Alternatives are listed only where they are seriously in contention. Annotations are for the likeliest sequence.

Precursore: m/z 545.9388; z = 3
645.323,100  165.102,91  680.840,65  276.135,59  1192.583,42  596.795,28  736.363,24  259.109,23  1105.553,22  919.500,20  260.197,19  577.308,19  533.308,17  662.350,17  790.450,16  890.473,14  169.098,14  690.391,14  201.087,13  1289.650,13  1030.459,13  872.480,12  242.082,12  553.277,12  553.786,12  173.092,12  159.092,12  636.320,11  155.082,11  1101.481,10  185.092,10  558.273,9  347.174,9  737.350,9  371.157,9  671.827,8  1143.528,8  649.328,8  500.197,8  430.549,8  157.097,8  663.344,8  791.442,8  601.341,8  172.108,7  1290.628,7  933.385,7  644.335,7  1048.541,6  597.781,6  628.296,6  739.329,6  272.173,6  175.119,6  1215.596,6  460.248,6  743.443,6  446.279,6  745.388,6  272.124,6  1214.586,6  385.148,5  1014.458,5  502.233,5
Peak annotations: y2 +IK = 260.197, y3 +W = 446.279, y4 +S = 533.308, y5 +E = 662.350, y6 +K = 790.450, y7 +E = 919.500, y7++ = 460.248, y8 +E = 1048.541, y9 +G = 1105.553, y9++ = 553.277, y10 +S = 1192.583, y10++ = 596.795, y11 +P = 1289.650, y11++ = 645.323, y11+++ = 430.549, y12++ +A = 680.840, b2 +FQ = 276.135, b3 +A = 347.174, y5-H2O = 644.335, y11-H2O++ = 636.320, y12-H2O++ = 671.827, y13-NH3++ = 736.363, b2-NH3 = 259.109, internal-PS-CO = 157.097, internal-AP = 169.098, internal-PS = 185.092, internal-PSGE = 371.157, internal-PSGEE = 500.197, internal-PSGEEK = 628.296, immonium W = 159.092
First choice: FQAPSGEEKESWIK
P(correct): 99%
Modified residues: none
Elemental formula: C74H110N18O24
Calculated mass: 1634.7940 Da
Error: +0.3 ppm
Backbone bonds with an ion: 11 of 13
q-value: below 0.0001
Species: Mus musculus

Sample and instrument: Species: Mus musculus. Proteolysis: trypsin. The measurements used Orbitrap Exploris 480 as the mass spectrometer and HCD for fragmentation.